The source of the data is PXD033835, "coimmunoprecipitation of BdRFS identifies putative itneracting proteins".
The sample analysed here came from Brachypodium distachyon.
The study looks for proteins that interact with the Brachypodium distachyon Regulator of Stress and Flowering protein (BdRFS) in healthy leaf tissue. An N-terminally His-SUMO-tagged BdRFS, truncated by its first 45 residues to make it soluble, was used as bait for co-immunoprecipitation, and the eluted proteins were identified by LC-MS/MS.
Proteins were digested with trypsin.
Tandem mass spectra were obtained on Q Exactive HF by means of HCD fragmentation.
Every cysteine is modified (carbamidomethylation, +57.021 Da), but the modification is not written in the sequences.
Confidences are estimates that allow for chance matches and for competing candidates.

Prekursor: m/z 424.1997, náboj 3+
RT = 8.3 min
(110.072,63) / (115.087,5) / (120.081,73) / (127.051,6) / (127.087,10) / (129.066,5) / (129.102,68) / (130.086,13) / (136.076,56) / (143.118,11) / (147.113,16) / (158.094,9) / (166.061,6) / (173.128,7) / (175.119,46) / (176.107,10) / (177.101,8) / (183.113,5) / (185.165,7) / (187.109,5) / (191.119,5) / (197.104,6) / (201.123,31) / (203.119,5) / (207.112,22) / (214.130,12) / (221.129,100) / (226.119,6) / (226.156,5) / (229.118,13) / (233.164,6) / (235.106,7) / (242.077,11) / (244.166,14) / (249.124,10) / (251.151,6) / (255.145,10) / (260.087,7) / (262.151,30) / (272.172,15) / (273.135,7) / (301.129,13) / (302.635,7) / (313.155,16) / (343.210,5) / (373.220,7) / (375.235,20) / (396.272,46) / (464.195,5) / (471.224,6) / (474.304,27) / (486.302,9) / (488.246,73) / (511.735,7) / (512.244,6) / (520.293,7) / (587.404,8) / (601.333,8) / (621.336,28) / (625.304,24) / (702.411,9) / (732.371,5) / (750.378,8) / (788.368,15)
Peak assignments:
- imm. H, 110.072
- imm. F, 120.081
- imm. Y, 136.076
- y1-NH3, 158.094
- y1, 175.119
- internal AY-CO, 207.112
- a2, 221.129
- internal AY, 235.106
- b2, 249.124
- y2, 262.151
- internal YH-CO, 273.135
- internal YH, 301.129
- y5 2+, 313.155
- internal YYH, 464.195
- y4-NH3, 471.224
- y4, 488.246
- y8 2+, 511.735
- y5, 625.304
- y6, 788.368
Assignment: TFAYYHPESR
Match confidence: 99%
Modified residues: none
Protein: Aspartate aminotransferase (LOC100826634, I1GY46)
Location: 176-185
Protein's organism: Brachypodium distachyon
Precursor neutral mass: 1269.577 Da